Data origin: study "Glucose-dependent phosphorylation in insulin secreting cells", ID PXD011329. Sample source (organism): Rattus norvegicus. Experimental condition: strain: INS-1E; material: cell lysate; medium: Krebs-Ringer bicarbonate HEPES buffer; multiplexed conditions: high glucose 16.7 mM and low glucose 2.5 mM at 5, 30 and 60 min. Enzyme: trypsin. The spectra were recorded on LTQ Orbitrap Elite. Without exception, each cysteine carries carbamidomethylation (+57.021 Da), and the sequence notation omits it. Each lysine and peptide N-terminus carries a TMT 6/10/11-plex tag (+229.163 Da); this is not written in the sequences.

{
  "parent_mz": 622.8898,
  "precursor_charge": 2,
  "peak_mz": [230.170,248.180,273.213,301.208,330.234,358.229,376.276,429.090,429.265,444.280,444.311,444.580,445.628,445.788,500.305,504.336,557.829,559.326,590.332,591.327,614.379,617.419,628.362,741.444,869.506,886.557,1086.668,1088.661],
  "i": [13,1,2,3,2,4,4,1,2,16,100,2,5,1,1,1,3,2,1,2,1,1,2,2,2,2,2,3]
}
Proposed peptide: AQAQLQK (0.90)
Modifications: only the fixed ones
Molecular formula: C49[13C]8H99N13[15N]2O15
Error: -0.3 ppm
Matched intensity: 19%
Bonds covered: 6 of 6
Organism: Rattus norvegicus
Stretches of unproven order: none
Ions assigned: 230.170 [tag ion]; 273.213 [a1]; 301.208 [b1]; 376.276 [y1]; 429.265 [b2]; 500.305 [b3]; 504.336 [y2]; 614.379 [precursor-NH3++]; 617.419 [y3]; 628.362 [b4]; 741.444 [b5]; 869.506 [b6]